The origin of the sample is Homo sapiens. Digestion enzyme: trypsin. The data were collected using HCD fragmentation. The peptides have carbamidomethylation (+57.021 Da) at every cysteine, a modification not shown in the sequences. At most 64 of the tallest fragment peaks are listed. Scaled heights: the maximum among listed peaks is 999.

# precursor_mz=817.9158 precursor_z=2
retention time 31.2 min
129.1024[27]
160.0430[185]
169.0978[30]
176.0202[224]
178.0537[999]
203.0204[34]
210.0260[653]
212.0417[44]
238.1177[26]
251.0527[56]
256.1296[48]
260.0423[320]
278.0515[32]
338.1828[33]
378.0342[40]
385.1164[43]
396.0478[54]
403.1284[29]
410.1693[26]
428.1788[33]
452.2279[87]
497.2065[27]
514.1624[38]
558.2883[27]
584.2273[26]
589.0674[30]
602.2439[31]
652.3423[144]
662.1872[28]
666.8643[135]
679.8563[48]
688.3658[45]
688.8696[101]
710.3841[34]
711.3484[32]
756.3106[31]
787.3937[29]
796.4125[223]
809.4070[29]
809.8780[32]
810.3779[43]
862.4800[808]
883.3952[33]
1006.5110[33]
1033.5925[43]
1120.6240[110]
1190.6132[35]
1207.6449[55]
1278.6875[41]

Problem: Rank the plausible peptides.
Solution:
- GDSPASSK[Carbamyl]PISINYR	0.90

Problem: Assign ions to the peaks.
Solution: 238.1177 -> internal-SPA-H2O, 256.1296 -> internal-SPA, 338.1828 -> y2, 410.1693 -> b5-H2O, 428.1788 -> b5, 452.2279 -> y3, 584.2273 -> b7-H2O, 602.2439 -> b7, 652.3423 -> y5, 679.8563 -> y12-NH3²⁺, 688.3658 -> y12²⁺, 756.3106 -> b8-NH3, 809.4070 -> prec-NH3²⁺, 862.4800 -> y7, 1120.6240 -> y9, 1190.6132 -> y10-NH3, 1207.6449 -> y10, 1278.6875 -> y11

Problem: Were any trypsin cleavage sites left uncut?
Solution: No missed sites.

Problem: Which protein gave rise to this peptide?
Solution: Fibronectin (FN1, P02751), residues 1616 to 1630.

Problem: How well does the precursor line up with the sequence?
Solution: m/z (calc) = 817.9103; error = +6.8 ppm.

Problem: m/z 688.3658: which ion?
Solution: Ion y12²⁺ is the peak at m/z 688.3658: the last 12 residues (PASSKPISINYR), charge 2+.